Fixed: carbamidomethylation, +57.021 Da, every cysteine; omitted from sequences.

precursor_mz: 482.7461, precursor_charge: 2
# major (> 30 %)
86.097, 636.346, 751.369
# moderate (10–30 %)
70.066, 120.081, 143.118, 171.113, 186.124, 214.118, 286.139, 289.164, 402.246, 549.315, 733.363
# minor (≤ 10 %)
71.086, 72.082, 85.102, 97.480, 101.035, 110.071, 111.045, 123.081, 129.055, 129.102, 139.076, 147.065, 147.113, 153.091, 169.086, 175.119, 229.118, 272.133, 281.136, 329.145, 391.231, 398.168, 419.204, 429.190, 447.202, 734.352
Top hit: [+43.0058]-GLDSFLNR, 99%
Chemical formula: C41H65N13O14
Monoisotopic mass: 963.4774 Da
Error: +0.3 ppm
Source protein: Serine/threonine-protein phosphatase 1 regulatory subunit 10 (PPP1R10, Q96QC0)
Position in protein: 14-21
Order taken from the database: none
Marked peaks: 175.12 y1, 289.16 y2, 402.25 y3, 549.32 y4, 636.35 y5, 751.37 y6, 101.04 b1, 214.12 b2, 329.15 b3, 272.13 y2-NH3, 733.36 y6-H2O, 734.35 y6-NH3, 398.17 b4-H2O, 186.12 a2, 229.12 internal LD, 86.10 Imm-L/I, 120.08 Imm-F

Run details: Organism(s): Homo sapiens. The sample: strain: U2OS; treatment: hydroxyurea; time: 2 h; extract: His10-SUMO-2 conjugate purification (denaturing). enzyme=trypsin. Tandem mass spectra were obtained by HCD.